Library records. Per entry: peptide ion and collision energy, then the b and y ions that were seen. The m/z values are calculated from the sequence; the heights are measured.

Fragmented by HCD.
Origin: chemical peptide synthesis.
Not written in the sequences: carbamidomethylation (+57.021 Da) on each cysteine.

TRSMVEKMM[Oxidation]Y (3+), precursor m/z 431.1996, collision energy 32
182.081: 56 [y1]
258.156: 6 [b2]
329.117: 11 [y2]
345.188: 34 [b3]
460.157: 9 [y3]
476.229: 100 [b4]
482.241: 13 [b8^2+]
575.297: 24 [b5]
588.252: 12 [y4]
704.340: 24 [b6]
717.295: 19 [y5]
832.435: 5 [b7]

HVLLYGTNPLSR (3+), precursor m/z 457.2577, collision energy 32
175.119: 11 [y1]
236.648: 35 [y4^2+]
237.135: 24 [b2]
262.151: 17 [y2]
293.669: 1 [y5^2+]
313.687: 1 [b5^2+]
342.197: 1 [b6^2+]
350.219: 27 [b3]
375.235: 21 [y3]
392.721: 1 [b7^2+]
463.303: 53 [b4]
472.288: 100 [y4]
586.331: 21 [y5]
626.366: 13 [b5]
683.388: 12 [b6]
687.378: 3 [y6]
744.400: 7 [y7]
784.435: 2 [b7]
898.478: 1 [b8]
907.463: 1 [y8]

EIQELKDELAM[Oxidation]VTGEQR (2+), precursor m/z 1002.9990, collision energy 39
175.119: 51 [y1]
243.134: 31 [b2]
303.178: 75 [y2]
371.193: 100 [b3]
489.242: 51 [y4]
500.235: 42 [b4]
590.289: 54 [y5]
689.358: 41 [y6]
696.843: 9 [y12^2+]
753.385: 6 [y13^2+]
836.393: 10 [y7]
856.441: 12 [b7]
907.430: 15 [y8]
985.484: 14 [b8]
1149.557: 13 [y10]
1264.584: 20 [y11]
1392.679: 10 [y12]

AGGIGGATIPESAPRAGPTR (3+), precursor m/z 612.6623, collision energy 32
129.066: 1 [b2]
175.119: 2 [y1]
186.087: 6 [b3]
299.171: 3 [b4]
356.193: 1 [b5]
377.720: 1 [y7^2+]
413.214: 1 [b6]
456.754: 4 [y9^2+]
501.278: 1 [y5]
569.802: 26 [y11^2+]
585.299: 1 [b8]
626.344: 8 [y12^2+]
668.354: 1 [b15^2+]
676.868: 22 [y13^2+]
712.386: 10 [y14^2+]
732.384: 1 [b17^2+]
740.897: 28 [y15^2+]
754.432: 1 [y7]
769.408: 100 [y16^2+]
825.950: 1 [y17^2+]
854.460: 2 [y18^2+]
882.971: 1 [y19^2+]
912.501: 1 [y9]
1138.596: 3 [y11]

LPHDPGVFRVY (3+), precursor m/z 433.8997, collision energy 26
182.081: 20 [y1]
211.144: 6 [b2]
232.119: 13 [b4^2+]
281.150: 2 [y2]
292.663: 14 [y4^2+]
309.156: 9 [b6^2+]
342.197: 4 [y5^2+]
348.203: 4 [b3]
419.235: 15 [y7^2+]
437.251: 12 [y3]
463.230: 16 [b4]
510.275: 4 [b9^2+]
545.277: 6 [y9^2+]
559.809: 4 [b10^2+]
584.319: 100 [y4]
593.804: 45 [y10^2+]
617.304: 39 [b6]
683.388: 15 [y5]
716.373: 6 [b7]
740.409: 12 [y6]
837.462: 23 [y7]
952.489: 5 [y8]

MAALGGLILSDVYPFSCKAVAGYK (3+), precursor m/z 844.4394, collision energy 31
147.113: 6 [y1]
203.085: 49 [b2]
274.122: 100 [b3]
310.176: 3 [y2]
367.198: 9 [y3]
387.206: 8 [b4]
438.235: 14 [y4]
444.228: 3 [b5]
501.249: 9 [b6]
537.303: 3 [y5]
608.340: 6 [y6]
614.313: 33 [y11^2+]
695.845: 13 [y12^2+]
727.417: 9 [b8]
736.435: 3 [y7]
745.379: 7 [y13^2+]
802.893: 6 [y14^2+]
840.501: 2 [b9]
846.409: 22 [y15^2+]
896.466: 4 [y8]
902.951: 23 [y16^2+]
959.493: 17 [y17^2+]
983.498: 7 [y9]
1016.035: 5 [y18^2+]
1042.560: 2 [b11]
1044.545: 10 [y19^2+]
1073.056: 24 [y20^2+]
1129.598: 6 [y21^2+]
1130.566: 11 [y10]
1165.117: 4 [y22^2+]
1200.635: 3 [y23^2+]
1227.619: 59 [y11]
1390.682: 22 [y12]
1489.751: 5 [y13]
1604.778: 4 [y14]
1691.810: 7 [y15]
1804.894: 4 [y16]

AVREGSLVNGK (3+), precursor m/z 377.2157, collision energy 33
147.113: 44 [y1]
171.113: 12 [b2]
204.134: 90 [y2]
209.126: 4 [y4^2+]
228.632: 1 [b4^2+]
265.668: 1 [y5^2+]
300.659: 1 [b6^2+]
318.177: 100 [y3]
327.214: 16 [b3]
417.246: 87 [y4]
456.257: 9 [b4]
480.267: 18 [y9^2+]
513.278: 24 [b5]
529.801: 14 [y10^2+]
530.330: 17 [y5]
600.310: 92 [b6]
674.383: 2 [y7]
713.394: 32 [b7]
803.426: 1 [y8]

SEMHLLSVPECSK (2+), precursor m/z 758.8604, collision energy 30
147.113: 8 [y1]
217.082: 9 [b2]
234.145: 9 [y2]
394.175: 22 [y3]
485.181: 40 [b4]
523.218: 5 [y4]
585.303: 20 [y10^2+]
598.265: 38 [b5]
620.271: 100 [y5]
650.823: 9 [y11^2+]
711.349: 19 [b6]
719.339: 11 [y6]
798.381: 8 [b7]
806.371: 26 [y7]
897.450: 8 [b8]
919.455: 44 [y8]
1032.539: 26 [y9]
1123.545: 2 [b10]
1169.598: 5 [y10]

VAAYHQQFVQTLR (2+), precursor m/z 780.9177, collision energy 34
171.113: 42 [b2]
175.119: 26 [y1]
242.150: 51 [b3]
288.203: 7 [y2]
389.251: 14 [y3]
405.213: 3 [b4]
473.233: 1 [b8^2+]
510.285: 2 [y8^2+]
517.309: 22 [y4]
522.767: 1 [b9^2+]
542.272: 20 [b5]
578.815: 80 [y9^2+]
616.378: 20 [y5]
660.346: 20 [y10^2+]
670.331: 15 [b6]
695.865: 18 [y11^2+]
731.383: 17 [y12^2+]
763.446: 37 [y6]
798.389: 8 [b7]
891.505: 67 [y7]
945.458: 7 [b8]
1019.563: 100 [y8]
1044.526: 5 [b9]
1156.622: 52 [y9]
1172.585: 2 [b10]
1273.632: 1 [b11]
1319.686: 10 [y10]
1390.723: 6 [y11]
1461.760: 1 [y12]

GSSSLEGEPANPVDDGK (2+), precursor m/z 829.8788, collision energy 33
145.061: 4 [b2]
147.113: 1 [y1]
204.134: 7 [y2]
319.125: 3 [b4]
319.161: 9 [y3]
432.209: 3 [b5]
434.188: 14 [y4]
456.725: 1 [y9^2+]
533.257: 4 [y5]
561.251: 2 [b6]
618.273: 1 [b7]
630.309: 72 [y6]
714.336: 1 [y14^2+]
744.352: 17 [y7]
747.316: 4 [b8]
815.389: 4 [y8]
912.442: 100 [y9]
915.405: 1 [b10]
1029.448: 2 [b11]
1041.485: 6 [y10]
1098.506: 40 [y11]
1227.549: 20 [y12]
1340.633: 3 [y13]

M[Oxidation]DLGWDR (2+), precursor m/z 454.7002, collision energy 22
175.119: 9 [y1]
263.070: 41 [b2]
290.146: 17 [y2]
323.669: 2 [y5^2+]
376.154: 42 [b3]
433.175: 4 [b4]
476.225: 15 [y3]
533.247: 100 [y4]
619.254: 2 [b5]
646.331: 42 [y5]
734.281: 2 [b6]
761.358: 16 [y6]

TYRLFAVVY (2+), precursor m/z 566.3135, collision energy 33
182.081: 35 [y1]
265.118: 1 [b2]
281.150: 18 [y2]
376.708: 3 [b6^2+]
421.219: 3 [b3]
426.242: 1 [b7^2+]
534.303: 1 [b4]
681.372: 5 [b5]
752.409: 47 [b6]
851.477: 100 [b7]
867.509: 1 [y7]
950.546: 25 [b8]

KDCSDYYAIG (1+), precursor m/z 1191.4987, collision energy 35
189.123: 3 [y2]
244.129: 36 [b2]
404.160: 23 [b3]
423.224: 1 [y4]
491.192: 21 [b4]
606.219: 100 [b5]
769.282: 67 [b6]
932.345: 45 [b7]
1003.383: 60 [b8]
1116.467: 24 [b9]

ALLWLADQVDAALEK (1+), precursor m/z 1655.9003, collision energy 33
185.128: 39 [b2]
298.213: 89 [b3]
460.277: 32 [y4]
484.292: 100 [b4]
597.376: 59 [b5]
646.341: 66 [y6]
668.413: 31 [b6]
911.499: 35 [b8]